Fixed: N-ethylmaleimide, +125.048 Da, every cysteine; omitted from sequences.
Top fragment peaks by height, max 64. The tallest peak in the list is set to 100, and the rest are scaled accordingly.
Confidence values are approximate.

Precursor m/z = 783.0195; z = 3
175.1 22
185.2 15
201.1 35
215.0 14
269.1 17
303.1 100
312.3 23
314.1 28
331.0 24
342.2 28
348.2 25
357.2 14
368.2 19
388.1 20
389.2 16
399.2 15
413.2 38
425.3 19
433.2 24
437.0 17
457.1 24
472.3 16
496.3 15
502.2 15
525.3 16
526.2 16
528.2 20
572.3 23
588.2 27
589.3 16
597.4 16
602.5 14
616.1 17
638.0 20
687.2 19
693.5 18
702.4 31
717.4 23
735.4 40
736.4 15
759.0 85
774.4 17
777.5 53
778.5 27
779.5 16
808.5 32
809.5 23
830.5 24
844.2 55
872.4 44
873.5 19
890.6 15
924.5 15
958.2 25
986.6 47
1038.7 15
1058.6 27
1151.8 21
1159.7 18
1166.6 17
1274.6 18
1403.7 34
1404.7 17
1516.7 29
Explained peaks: y1+ (175.1), y2+ (312.3), y3+ (425.3), y4+ (572.3), y5+ (735.4), y5++ (368.2), y6+ (872.4), y6++ (437.0), y7+ (1058.6), y8+ (1159.7), y9+ (1274.6), y9++ (638.0), y10+ (1403.7), y10++ (702.4), y11+ (1516.7), y11++ (759.0), y12++ (808.5), y13++ (844.2), y14++ (958.2), y15++ (986.6), b3+ (433.2), y5-H2O+ (717.4), y10-H2O++ (693.5), b8-H2O++ (528.2), a1+ (201.1), a2+ (348.2), y5+ 13C (736.4), y6+ 13C (873.5), y10+ 13C (1404.7)
Match: CFGCAVIEDTWHYFLHR
Confidence: 0.99
Other candidates: none
Modifications: only the fixed ones | Formula: C109H147N27O28S2 | Error: +0.7 ppm | Explained intensity: 51% | Bonds covered: 15 of 16 | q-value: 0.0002 | Protein: Methylsterol monooxygenase 1 (MSMO1, Q15800) | Order not shown by the fragments: C1-F2

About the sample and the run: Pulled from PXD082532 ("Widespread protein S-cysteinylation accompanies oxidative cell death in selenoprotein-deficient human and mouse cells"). Species listed for the study: Homo sapiens and Mus musculus. Recorded for this sample: extract: in-gel tryptic digest. Protease for the digest: trypsin. Instrument: Orbitrap Fusion Lumos; fragmentation: HCD. MS2 resolution: low (0.5 m/z tolerance).